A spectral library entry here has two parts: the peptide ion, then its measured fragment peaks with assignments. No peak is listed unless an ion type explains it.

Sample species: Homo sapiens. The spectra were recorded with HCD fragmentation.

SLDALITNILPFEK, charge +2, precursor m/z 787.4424
147.112 0.03 [y1]
173.128 0.26 [a2]
187.071 0.04 [internal DA]
201.123 0.16 [b2]
216.097 0.04 [internal TN]
217.133 0.04 [internal PF-CO]
245.128 0.05 [internal PF]
258.144 0.07 [y2-H2O]
276.154 0.09 [y2]
300.154 0.10 [internal LDA]
316.149 0.31 [b3]
329.181 0.08 [internal ITN]
359.192 0.04 [a4]
369.176 0.16 [b4-H2O]
374.170 0.09 [internal PFE]
387.186 0.23 [b4]
413.239 0.03 [internal LDAL]
423.221 0.05 [y3]
442.264 0.06 [internal LITN]
472.274 0.08 [a5]
482.259 0.13 [b5-H2O]
500.270 0.13 [b5]
502.265 0.05 [y4-H2O]
520.275 1.00 [y4]
613.351 0.03 [b6]
633.358 0.18 [y5]
746.445 0.04 [y6]
860.484 0.09 [y7]
941.530 0.04 [b9]
961.531 0.34 [y8]
1074.615 0.26 [y9]
1187.701 0.09 [y10]
1258.738 0.03 [y11]
1373.752 0.05 [y12]
P(correct): 0.99

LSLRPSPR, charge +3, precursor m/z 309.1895
112.087 0.03 [imm R-NH3]
157.108 0.01 [y1-H2O]
158.092 0.03 [y1-NH3]
173.128 0.22 [a2]
175.118 0.07 [y1]
201.123 0.06 [b2]
228.631 0.02 [y4^2]
255.144 0.08 [y2-NH3]
270.191 0.03 [internal LR]
272.170 0.03 [y2]
298.168 0.03 [y5-NH3^2]
306.682 0.03 [y5^2]
357.223 0.09 [internal SLR]
359.201 0.02 [y3]
363.223 0.23 [y6^2]
397.734 0.03 [y7-H2O^2]
398.230 0.03 [y7-NH3^2]
406.739 1.00 [y7^2]
438.244 0.04 [y4-H2O]
454.275 0.02 [internal SLRP]
456.255 0.35 [y4]
595.329 0.07 [y5-NH3]
P(correct): 0.99